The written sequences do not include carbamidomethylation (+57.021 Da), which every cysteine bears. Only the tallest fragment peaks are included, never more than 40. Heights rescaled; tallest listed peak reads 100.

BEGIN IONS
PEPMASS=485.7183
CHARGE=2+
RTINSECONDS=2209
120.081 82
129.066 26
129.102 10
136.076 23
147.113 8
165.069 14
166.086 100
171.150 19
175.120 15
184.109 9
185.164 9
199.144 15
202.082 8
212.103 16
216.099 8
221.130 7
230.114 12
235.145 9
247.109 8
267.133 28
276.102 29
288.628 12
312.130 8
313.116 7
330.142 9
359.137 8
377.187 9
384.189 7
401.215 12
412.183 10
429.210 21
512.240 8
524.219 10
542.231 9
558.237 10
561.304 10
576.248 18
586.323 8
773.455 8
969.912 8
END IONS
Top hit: AGSNVM[Oxidation]QTF, 0.99
Molecular formula: C40H63N11O15S
Calculated mass: 969.4226 Da
Precursor mass error: -0.6 ppm
Bonds covered: 7 of 8
Measured neutral mass: 969.422 Da
Peptide ends: one end was not made by the enzyme
Residues whose order the peaks leave open: A1-G2
Fragment matches: 120.08 = imm. F; 129.07 = b2; 166.09 = y1; 202.08 = int(SN); 212.10 = int(QT-H2O); 216.10 = b3; 230.11 = int(QT); 247.11 = int(VM[Oxidation]); 267.13 = y2; 276.10 = int(M[Oxidation]Q); 312.13 = b4-H2O; 313.12 = b4-NH3; 330.14 = b4; 377.19 = y3-H2O; 401.22 = a5; 412.18 = b5-NH3; 429.21 = b5; 524.22 = y4-H2O; 542.23 = y4; 558.24 = b6-H2O; 576.25 = b6

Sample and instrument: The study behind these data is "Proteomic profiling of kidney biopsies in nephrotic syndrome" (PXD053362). The sample was obtained from Homo sapiens. Sample conditions: material: laser-microdissected kidney biopsy tissue (FFPE); clinical group: idiopathic nephrotic syndrome. Proteolysis: trypsin. Tandem mass spectra were obtained on Orbitrap Exploris 480 by means of HCD fragmentation.